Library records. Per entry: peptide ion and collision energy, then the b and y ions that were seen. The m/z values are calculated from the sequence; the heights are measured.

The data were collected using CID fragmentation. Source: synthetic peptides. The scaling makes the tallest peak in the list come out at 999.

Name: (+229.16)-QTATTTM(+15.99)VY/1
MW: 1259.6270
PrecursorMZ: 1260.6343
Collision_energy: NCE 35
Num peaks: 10
358.229 20 b1
459.276 50 b2
530.314 120 b3
631.361 190 b4
731.328 10 y6
732.409 220 b5
833.457 310 b6
903.413 10 y8
980.492 460 b7
1079.560 999 b8

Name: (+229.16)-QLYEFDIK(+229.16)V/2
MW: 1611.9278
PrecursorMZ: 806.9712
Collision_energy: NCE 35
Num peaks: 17
358.229 150 b1
471.313 210 b2
475.344 110 y2
490.287 40 y6(2+)
588.428 549 y3
628.360 20 y8(2+)
634.376 130 b3
703.455 80 y4
748.432 999 b8(2+)
763.419 170 b4
850.524 130 y5
910.487 50 b5
979.566 110 y6
1025.514 569 b6
1138.598 80 b7
1142.630 160 y7
1255.714 140 y8

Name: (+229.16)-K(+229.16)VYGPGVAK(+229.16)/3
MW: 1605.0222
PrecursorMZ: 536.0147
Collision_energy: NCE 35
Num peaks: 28
188.642 20 y1(2+)
294.218 290 b1(2+)
302.205 20 y4(2+)
343.752 430 b2(2+)
350.731 200 y5(2+)
376.276 739 y1
379.242 90 y6(2+)
425.284 999 b3(2+)
447.313 729 y2
453.794 719 b4(2+)
460.774 90 y7(2+)
502.321 200 b5(2+)
510.308 200 y8(2+)
546.381 210 y3
580.366 519 b7(2+)
587.428 190 b1
603.403 280 y4
615.884 500 b8(2+)
686.497 130 b2
700.456 400 y5
757.477 599 y6
849.560 120 b3
906.581 140 b4
920.540 170 y7
1019.609 60 y8
1060.656 10 b6
1159.724 20 b7
1230.761 20 b8

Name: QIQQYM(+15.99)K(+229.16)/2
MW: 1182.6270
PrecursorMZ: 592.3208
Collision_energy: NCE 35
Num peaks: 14
242.150 60 b2
370.208 120 b3
376.276 999 y1
407.720 280 y4(2+)
471.749 749 y5(2+)
498.267 180 b4
523.311 929 y2
528.292 280 y6(2+)
661.330 170 b5
686.374 609 y3
808.366 100 b6
814.433 340 y4
942.492 210 y5
1055.576 20 y6

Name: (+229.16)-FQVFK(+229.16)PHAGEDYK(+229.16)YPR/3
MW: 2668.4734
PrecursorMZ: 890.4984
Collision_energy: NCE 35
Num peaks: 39
272.172 21 y2
377.239 137 b1
435.235 32 y3
478.282 463 y5(2+)
505.297 179 b2
535.795 63 y6(2+)
554.850 494 b5(2+)
600.317 11 y7(2+)
603.376 21 b6(2+)
604.366 221 b3
664.346 63 y9(2+)
671.905 337 b7(2+)
707.424 200 b8(2+)
732.875 53 y10(2+)
735.935 84 b9(2+)
751.434 168 b4
781.402 273 y11(2+)
792.493 32 y4
800.456 505 b10(2+)
857.969 589 b11(2+)
939.501 21 b12(2+)
955.556 526 y5
960.031 116 y12(2+)
1033.565 189 y13(2+)
1070.583 147 y6
1083.099 84 y14(2+)
1108.692 210 b5
1118.130 42 b13(2+)
1147.128 137 y15(2+)
1199.626 189 y7
1205.745 21 b6
1248.188 263 b15(2+)
1256.647 999 y8
1327.684 116 y9
1342.804 63 b7
1413.841 21 b8
1464.743 42 y10
1561.796 315 y11
1714.932 137 b11

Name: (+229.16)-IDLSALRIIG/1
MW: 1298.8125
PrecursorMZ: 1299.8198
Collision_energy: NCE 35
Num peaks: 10
458.281 80 b2
571.365 50 b3
642.430 20 y6
658.397 60 b4
729.434 120 b5
842.546 999 y8
957.573 40 y9
998.620 140 b7
1111.704 50 b8
1224.788 90 b9

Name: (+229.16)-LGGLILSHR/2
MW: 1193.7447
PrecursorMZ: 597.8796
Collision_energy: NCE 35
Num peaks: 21
175.119 260 y1
256.651 10 y4(2+)
312.178 130 y2
313.193 50 y5(2+)
343.254 450 b1
369.735 30 y6(2+)
399.210 190 y3
400.276 230 b2
426.756 20 y8(2+)
457.297 120 b3
510.824 200 b8(2+)
512.294 210 y4
570.381 599 b4
625.378 180 y5
683.465 490 b5
738.462 110 y6
795.484 190 y7
796.549 549 b6
852.505 999 y8
883.581 480 b7
1020.640 529 b8

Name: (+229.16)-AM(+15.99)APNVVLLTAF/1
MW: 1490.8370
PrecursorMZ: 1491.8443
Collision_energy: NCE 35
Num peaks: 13
448.243 40 b2
519.280 100 b3
564.339 10 y5
730.376 100 b5
829.444 380 b6
928.512 679 b7
973.572 40 y9
1041.596 799 b8
1044.609 10 y10
1154.681 999 b9
1191.644 480 y11
1255.728 579 b10
1326.765 360 b11

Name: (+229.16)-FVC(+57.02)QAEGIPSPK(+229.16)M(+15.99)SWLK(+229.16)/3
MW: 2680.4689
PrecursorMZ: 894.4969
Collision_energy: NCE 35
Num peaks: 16
376.276 166 y1
476.307 83 b2
682.412 333 y7(2+)
764.396 83 b4
774.455 999 y9(2+)
835.433 83 b5
859.507 250 y11(2+)
959.547 166 y13(2+)
964.476 166 b6
1021.497 250 b7
1103.592 166 y15(2+)
1134.582 583 b8
1153.126 83 y16(2+)
1153.608 250 b16(2+)
1231.634 166 b9
1547.902 166 y9